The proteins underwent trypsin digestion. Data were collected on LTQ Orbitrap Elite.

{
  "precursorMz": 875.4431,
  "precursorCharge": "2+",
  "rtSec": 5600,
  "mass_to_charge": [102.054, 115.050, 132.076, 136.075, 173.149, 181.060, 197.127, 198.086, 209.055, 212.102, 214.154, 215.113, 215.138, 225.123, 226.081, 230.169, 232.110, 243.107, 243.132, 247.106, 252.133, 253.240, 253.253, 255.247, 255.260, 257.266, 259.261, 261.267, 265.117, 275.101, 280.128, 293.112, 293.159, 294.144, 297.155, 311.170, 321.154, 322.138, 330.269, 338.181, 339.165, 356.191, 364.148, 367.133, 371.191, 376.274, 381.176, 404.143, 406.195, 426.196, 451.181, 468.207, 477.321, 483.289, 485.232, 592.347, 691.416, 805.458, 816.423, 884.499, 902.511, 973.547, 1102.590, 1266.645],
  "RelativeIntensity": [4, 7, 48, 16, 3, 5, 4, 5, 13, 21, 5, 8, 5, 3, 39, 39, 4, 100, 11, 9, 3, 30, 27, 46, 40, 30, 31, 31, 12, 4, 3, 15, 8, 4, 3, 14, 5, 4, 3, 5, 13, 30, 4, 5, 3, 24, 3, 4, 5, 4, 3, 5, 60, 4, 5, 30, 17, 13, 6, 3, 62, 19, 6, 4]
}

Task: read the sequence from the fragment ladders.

The uncharged mass of the precursor at m/z 875.4431 (2+) is 1748.872 Da.

y-ion series, C-terminus onward, starting at 19.018 (water plus a proton):
y1 376.274: +357.256 = K(+229.16)
y2 477.321: +101.047 = T
y3 592.347: +115.026 = D
y4 691.416: +99.069 = V
y5 805.458: +114.042 = N
y6 902.511: +97.053 = P
y7 973.547: +71.036 = A
y8 1102.590: +129.043 = E
How far from the last y ion to MH+? 647.29 = unidentified residues

For the b series, read from the N-terminus and start from a proton (1.007):
b2 243.107: +242.100 = a gap that could be N + Q
b3 356.191: +113.084 = L/I
b4 485.232: +129.041 = E

b 485.232 plus y 1102.590 differs from the neutral mass plus two protons by 163.06 = Y

From these steps alone: <242.100>LEYEAPNVDTK(tmt). L is written for L/I.

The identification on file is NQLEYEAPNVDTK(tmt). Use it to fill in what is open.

The gap of 242.100 is NQ, calculated 242.102.
Peptide mass: 1748.878 Da (calculated).

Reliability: 99%
Fragment annotation:
- b2, 243.107
- y6, 902.511
- y2, 477.321
- intact tag, 230.169
- b2-NH3, 226.081
- b3, 356.191
- y3, 592.347
- y1, 376.274
- internal-PN, 212.102
- y7, 973.547
- y4, 691.416
- Imm-Y, 136.075
- internal-EY, 293.112
- internal-PNV, 311.170
- b3-NH3, 339.165
- y5, 805.458
- internal-EY-CO, 265.117
- internal-LE, 243.132
- a2, 215.113
- y8, 1102.590
- internal-LE-CO, 215.138
- b3-H2O, 338.181
- b4, 485.232
- internal-LEY, 406.195
- b4-NH3, 468.207
- Imm-E, 102.054
- internal-PNVD, 426.196
- internal-YEA, 364.148
- internal-EY-H2O, 275.101
- internal-QLE, 371.191
- internal-LE-H2O, 225.123
- y6-H2O, 884.499